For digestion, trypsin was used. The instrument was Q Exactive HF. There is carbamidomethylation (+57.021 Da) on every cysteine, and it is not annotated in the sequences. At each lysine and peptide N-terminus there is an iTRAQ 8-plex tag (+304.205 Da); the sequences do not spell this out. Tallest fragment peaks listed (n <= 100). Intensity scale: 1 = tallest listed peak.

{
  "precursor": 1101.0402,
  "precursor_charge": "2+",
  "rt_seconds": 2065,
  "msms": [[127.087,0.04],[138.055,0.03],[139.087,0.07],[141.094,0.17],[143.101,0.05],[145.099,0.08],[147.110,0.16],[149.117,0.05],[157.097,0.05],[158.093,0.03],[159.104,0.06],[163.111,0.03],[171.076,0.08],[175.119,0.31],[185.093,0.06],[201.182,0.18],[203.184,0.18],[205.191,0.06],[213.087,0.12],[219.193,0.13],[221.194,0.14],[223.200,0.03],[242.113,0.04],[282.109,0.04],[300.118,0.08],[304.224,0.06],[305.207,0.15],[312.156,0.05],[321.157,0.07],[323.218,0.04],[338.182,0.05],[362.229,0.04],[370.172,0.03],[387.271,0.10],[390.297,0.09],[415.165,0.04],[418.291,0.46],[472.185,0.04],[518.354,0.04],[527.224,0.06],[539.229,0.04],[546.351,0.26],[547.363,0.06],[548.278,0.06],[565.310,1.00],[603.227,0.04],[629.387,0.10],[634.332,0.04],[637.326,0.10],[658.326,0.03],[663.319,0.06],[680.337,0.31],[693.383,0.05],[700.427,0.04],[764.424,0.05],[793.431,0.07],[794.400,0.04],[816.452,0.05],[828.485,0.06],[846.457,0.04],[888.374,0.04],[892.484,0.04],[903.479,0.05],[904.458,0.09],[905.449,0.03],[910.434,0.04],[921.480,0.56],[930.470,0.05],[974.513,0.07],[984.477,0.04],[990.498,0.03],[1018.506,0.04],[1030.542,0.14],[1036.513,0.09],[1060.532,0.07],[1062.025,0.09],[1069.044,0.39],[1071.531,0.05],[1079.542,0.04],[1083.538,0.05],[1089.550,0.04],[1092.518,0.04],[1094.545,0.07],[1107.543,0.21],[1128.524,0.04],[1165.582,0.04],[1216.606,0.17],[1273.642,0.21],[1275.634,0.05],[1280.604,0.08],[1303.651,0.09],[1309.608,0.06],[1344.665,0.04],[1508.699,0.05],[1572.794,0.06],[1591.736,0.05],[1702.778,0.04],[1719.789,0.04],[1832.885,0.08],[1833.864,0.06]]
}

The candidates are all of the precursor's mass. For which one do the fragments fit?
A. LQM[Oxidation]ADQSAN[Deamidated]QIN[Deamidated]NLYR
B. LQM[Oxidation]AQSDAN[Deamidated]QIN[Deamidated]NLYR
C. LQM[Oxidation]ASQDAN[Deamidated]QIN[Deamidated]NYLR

B = LQM[Oxidation]AQSDAN[Deamidated]QIN[Deamidated]NLYR. b and y ions matched: 16 for A, 18 for B and 15 for C.

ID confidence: 99%
Peak annotations: 175.119 -> y1 | 338.182 -> y2 | 565.310 -> y4 | 680.337 -> y5 | 793.431 -> y6 | 921.480 -> y7 | 1036.513 -> y8 | 1107.543 -> y9 | 1309.608 -> y11 | 1508.699 -> y13 | 418.291 -> b1 | 546.351 -> b2 | 693.383 -> b3 | 764.424 -> b4 | 892.484 -> b5 | 1094.545 -> b7 | 1165.582 -> b8 | 1280.604 -> b9 | 158.093 -> y1-NH3 | 321.157 -> y2-NH3 | 548.278 -> y4-NH3 | 663.319 -> y5-NH3 | 904.458 -> y7-NH3 | 1591.736 -> y14-CH4SO | 1719.789 -> y15-CH4SO | 700.427 -> b4-CH4SO | 828.485 -> b5-CH4SO | 1030.542 -> b7-CH4SO | 1216.606 -> b9-CH4SO | 1344.665 -> b10-CH4SO | 390.297 -> a1 | 518.354 -> a2 | 1069.044 -> parent-CH4SO++ | 1092.518 -> parent-NH3++